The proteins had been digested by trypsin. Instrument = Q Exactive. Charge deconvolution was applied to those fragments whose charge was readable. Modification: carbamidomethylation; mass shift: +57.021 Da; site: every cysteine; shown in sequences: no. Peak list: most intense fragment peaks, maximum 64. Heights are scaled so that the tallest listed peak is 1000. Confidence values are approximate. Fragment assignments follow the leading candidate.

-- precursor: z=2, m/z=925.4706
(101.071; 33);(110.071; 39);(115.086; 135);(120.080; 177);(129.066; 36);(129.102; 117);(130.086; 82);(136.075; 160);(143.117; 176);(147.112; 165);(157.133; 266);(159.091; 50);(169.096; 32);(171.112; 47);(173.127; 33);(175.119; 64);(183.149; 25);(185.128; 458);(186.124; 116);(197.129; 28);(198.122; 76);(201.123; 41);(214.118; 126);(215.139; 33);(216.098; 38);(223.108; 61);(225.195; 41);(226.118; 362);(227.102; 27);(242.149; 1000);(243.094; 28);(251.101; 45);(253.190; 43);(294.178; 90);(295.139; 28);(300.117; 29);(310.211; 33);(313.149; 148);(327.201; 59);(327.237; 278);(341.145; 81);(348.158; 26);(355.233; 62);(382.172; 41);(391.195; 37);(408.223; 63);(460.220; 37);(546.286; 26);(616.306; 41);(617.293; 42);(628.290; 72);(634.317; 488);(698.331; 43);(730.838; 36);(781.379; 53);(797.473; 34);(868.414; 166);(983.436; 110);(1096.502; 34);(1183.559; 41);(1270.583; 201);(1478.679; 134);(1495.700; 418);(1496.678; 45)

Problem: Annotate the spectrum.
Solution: immonium Q 101.07; immonium F 120.08; y1-H2O 129.10; y1-NH3 130.09; int LG-CO 143.12; y1 147.11; a2 157.13; int LG 171.11; int SL-CO 173.13; b2 185.13; int PQ-CO 198.12; int SL 201.12; int QS 216.10; int PQ 226.12; int PE 227.10; b3 242.15; y2 294.18; int PQS-H2O 295.14; int PQS 313.15; a4 327.24; int PEN 341.15; b4 355.23; y3-NH3 391.20; y3 408.22; y5-H2O 616.31; y5-NH3 617.29; int PQSSLD 628.29; y5 634.32; y6 781.38; y7 868.41; y8 983.44; y10 1183.56; y11 1270.58; y13-NH3 1478.68; y13 1495.70

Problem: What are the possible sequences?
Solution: ALGLPQSSLDSFPENFK
Reliability: confident

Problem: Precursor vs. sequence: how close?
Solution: From the calculated m/z, 925.4702, an error of +0.5 ppm follows.

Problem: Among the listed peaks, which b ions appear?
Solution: b2, b3 and b4.